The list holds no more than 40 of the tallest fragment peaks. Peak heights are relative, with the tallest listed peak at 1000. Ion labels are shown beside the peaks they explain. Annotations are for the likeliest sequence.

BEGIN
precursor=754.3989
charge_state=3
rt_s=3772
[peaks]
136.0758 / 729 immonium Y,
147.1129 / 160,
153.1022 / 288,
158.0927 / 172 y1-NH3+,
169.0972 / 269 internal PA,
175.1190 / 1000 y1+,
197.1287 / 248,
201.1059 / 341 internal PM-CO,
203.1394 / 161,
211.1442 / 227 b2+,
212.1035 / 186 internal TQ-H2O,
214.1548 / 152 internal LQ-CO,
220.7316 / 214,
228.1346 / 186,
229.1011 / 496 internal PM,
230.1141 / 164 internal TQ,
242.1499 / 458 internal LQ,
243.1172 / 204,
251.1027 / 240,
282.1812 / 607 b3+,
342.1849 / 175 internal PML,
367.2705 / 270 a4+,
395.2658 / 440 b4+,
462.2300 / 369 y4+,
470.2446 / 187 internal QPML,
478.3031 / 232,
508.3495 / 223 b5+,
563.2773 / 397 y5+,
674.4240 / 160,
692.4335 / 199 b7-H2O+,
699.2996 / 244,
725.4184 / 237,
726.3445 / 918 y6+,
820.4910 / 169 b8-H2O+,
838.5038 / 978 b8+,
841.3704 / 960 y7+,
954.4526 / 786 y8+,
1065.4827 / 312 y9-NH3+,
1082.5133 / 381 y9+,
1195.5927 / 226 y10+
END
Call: IPALLTTQPMLQLDYTATDR, probability 0.99
Mods: none | Monoisotopic mass: 2260.1773 Da | Share of listed intensity explained: 82% | Backbone bonds with an ion: 13 of 19 | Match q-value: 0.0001 | Residues whose order the peaks leave open: I1-P2, T6-Q8, P9-M10, A17-D19

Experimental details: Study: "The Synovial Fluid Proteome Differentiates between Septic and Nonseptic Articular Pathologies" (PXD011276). Sample source (organism): Equus caballus. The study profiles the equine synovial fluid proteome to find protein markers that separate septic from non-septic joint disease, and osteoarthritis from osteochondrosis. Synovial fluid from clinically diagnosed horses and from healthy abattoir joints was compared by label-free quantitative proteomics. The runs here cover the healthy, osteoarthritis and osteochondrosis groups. The peptides come from proteins digested with trypsin. Source instrument: Q Exactive.